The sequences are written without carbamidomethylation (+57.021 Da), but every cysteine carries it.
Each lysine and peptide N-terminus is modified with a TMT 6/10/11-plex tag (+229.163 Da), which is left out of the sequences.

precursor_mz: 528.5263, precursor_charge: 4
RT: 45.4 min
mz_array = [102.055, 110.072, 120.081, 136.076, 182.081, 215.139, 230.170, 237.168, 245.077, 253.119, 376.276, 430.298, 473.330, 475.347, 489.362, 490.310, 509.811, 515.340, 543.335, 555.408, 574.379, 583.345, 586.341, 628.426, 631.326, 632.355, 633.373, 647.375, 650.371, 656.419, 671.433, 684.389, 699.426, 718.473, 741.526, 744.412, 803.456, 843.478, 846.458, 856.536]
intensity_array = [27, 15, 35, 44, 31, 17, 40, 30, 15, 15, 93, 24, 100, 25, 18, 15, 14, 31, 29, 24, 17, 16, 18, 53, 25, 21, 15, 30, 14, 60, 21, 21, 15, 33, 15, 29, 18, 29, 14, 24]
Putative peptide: IDQLM(+15.99)IEMDGTENK [85%]
Modified residues: oxidation on M5
Calculated mass: 2110.0692 Da
Mass error: +3.3 ppm
Backbone bonds with an ion: 4 of 13
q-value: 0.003
Stretches of unproven order: I1-Q3, I6-N13
Explained peaks: 102.055 (immonium E); 230.170 (whole tag); 376.276 (y1); 586.341 (b3); 699.426 (b4); 846.458 (b5)
Probable co-eluting peptide: LIVYPPPPTK (3+), giving 555.408 (b3); 574.379 (y3); 671.433 (y4); 718.473 (b4)

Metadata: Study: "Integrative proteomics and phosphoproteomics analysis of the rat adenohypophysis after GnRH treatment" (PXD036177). Sample from Rattus norvegicus. Recorded for this sample: material: adenohypophysis; multiplexed conditions: negative control and GnRH (gonadorelin) treated. Digested with trypsin. Instrument used: Q Exactive HF. Fragmentation used: HCD.